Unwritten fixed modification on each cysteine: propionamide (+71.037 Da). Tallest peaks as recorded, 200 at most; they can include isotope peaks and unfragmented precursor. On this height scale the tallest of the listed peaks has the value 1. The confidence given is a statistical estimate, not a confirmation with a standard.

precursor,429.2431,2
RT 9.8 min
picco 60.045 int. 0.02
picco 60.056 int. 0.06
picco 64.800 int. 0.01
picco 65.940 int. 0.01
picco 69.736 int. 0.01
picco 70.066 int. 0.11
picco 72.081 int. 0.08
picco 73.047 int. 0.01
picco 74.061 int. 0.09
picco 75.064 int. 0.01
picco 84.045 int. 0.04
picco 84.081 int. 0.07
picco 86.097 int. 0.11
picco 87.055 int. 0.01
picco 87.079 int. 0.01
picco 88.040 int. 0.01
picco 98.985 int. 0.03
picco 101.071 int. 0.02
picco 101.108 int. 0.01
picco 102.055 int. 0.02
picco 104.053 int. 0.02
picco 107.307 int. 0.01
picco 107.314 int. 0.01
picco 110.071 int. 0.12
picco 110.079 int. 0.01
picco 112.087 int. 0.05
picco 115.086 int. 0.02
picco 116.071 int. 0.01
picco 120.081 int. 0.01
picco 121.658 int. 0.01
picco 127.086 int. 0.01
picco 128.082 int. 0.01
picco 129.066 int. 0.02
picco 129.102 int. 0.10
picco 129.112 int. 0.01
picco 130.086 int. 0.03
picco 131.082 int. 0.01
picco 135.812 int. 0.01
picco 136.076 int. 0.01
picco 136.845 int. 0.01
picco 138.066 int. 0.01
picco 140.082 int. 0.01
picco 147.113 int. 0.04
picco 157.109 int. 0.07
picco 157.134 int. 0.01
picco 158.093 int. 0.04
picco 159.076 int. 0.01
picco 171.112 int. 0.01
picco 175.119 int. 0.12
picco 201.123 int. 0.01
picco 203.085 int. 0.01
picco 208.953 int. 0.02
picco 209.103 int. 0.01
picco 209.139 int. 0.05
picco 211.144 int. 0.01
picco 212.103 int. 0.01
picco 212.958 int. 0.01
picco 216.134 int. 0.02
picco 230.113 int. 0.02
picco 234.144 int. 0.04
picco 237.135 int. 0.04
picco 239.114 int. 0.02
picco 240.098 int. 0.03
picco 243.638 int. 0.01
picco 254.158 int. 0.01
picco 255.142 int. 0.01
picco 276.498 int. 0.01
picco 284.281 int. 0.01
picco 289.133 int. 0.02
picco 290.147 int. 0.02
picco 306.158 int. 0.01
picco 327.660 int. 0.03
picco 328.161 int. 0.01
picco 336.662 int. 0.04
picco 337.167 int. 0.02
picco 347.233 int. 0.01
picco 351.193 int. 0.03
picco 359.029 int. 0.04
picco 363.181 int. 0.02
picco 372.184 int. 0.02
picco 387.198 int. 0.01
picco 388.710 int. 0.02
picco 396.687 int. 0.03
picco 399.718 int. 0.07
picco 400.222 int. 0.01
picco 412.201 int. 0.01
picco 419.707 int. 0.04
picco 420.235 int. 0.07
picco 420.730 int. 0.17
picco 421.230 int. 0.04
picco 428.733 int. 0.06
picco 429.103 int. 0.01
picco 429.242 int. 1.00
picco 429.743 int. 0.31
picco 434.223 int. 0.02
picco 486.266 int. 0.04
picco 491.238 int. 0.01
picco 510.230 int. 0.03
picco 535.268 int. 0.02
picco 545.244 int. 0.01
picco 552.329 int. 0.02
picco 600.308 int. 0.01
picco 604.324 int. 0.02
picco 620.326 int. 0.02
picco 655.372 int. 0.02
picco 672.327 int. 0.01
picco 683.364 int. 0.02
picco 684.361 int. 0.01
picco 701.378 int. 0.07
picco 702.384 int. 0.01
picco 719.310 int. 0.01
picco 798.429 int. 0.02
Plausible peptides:
  RPLGQMR, 0.99
Elemental formula: C35H64N14O9S | Bond coverage: 6 of 6 | Precursor neutral mass: 856.472 Da | Residues whose order the peaks leave open: none
Fragment ions: 175.119 y1+, 306.158 y2+, 434.223 y3+, 491.238 y4+, 604.324 y5+, 701.378 y6+, 351.193 y6++, 254.158 b2+, 552.329 b5+, 683.364 b6+, 157.109 y1-H2O+, 158.093 y1-NH3+, 289.133 y2-NH3+, 237.135 b2-NH3+, 129.112 a1+, 655.372 a6+, 420.235 precursor-H2O++, 420.730 precursor-NH3++, 429.242 precursor++, 70.066 P immonium, 84.045 Q-NH3 immonium, 86.097 L/I immonium, 101.071 Q immonium, 104.053 M immonium, 112.087 R-NH3 immonium, 421.230 precursor-NH3++ M+1, 429.743 precursor++ M+1, 702.384 y6+ M+1

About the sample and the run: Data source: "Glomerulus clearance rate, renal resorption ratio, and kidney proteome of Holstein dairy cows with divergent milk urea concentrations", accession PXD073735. The biological material was derived from Bos taurus. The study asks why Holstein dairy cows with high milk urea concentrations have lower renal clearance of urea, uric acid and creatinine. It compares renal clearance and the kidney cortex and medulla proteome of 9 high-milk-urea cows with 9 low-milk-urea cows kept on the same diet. Sample details: strain: German Holstein; material: kidney cortex and medulla; medium: total mixed ration, 15% crude protein. Digestion: trypsin. Instrument used: Q Exactive HF.